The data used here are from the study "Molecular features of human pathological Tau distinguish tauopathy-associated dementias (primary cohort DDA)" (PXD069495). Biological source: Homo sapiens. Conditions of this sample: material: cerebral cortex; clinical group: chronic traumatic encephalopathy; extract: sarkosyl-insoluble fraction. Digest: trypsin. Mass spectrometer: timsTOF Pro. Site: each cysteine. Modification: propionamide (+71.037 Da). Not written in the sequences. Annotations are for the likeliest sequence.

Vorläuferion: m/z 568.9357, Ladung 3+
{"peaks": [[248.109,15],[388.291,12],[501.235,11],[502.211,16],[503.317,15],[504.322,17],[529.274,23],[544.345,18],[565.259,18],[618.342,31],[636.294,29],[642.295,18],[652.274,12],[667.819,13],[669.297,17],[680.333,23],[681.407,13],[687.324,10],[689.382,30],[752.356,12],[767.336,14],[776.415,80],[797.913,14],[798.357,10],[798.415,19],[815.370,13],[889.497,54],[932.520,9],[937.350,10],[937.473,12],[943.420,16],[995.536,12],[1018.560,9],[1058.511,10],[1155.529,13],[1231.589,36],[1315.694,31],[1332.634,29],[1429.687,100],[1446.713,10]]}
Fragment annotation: 544.345 [y5+], 681.407 [y6+], 529.274 [y9++], 1231.589 [y10+], 1332.634 [y11+], 1429.687 [y12+], 248.109 [a2+]
Sequence: TCPTCNDFHGLVQK
Match probability: 90%
Mods: only the fixed ones
Precursor mass error: +5.5 ppm
Bond coverage: 6 of 13
Source protein: Protein kinase C-binding protein NELL2 (NELL2, Q99435)
Residues: 227-240
Protein's organism: Homo sapiens
Measured neutral mass: 1703.785 Da
Order not fixed by the main ion series: T1-C2, N6-F8, G10-K14